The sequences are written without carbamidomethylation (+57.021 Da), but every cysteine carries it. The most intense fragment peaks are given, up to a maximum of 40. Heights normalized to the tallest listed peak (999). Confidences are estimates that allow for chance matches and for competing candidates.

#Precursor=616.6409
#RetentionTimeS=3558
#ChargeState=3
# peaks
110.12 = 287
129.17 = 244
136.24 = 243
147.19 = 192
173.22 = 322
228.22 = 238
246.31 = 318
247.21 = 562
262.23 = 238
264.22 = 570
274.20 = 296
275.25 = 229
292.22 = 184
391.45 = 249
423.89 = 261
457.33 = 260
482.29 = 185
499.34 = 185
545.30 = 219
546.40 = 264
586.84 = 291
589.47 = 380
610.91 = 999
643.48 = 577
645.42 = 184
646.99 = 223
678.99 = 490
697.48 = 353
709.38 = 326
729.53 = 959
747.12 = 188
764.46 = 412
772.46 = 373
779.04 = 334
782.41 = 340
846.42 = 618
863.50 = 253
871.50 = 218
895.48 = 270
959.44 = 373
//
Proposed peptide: QYVTALNVIHYM(+15.99)HDK (0.99)
Chemical formula: C83H126N22O24S
Calculated monoisotopic mass: 1846.9036 Da
Precursor mass error: -1.5 ppm
Intensity explained: 57%
Observed mass: 1846.901 Da
Order not fixed by the main ion series: Q1-Y2, N7-V8, Y11-H13
Fragment annotation: H immonium at 110.12, y1-H2O+ at 129.17, Y immonium at 136.24, y1+ at 147.19, y2+ at 262.23, a2+ at 264.22, b2+ at 292.22, b3+ at 391.45, b5-H2O+ at 545.30, y4+ or b5-NH3+ at 546.40, y9++ at 586.84, precursor-H2O+++ at 610.91, y10++ at 643.48, y11++ at 678.99, y5+ at 709.38, y12++ at 729.53, y13++ at 779.04, y6+ at 846.42, b8-H2O+ at 871.50, y7+ at 959.44

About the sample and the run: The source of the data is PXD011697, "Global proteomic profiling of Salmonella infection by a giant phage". Sample details: organism: Salmonella enterica serovar Typhimurium; material: cells; medium: M9CA medium with glucose. The proteins were cleaved with trypsin. Which instrument? Orbitrap Fusion Lumos. MS2 resolution: low (0.5 m/z tolerance).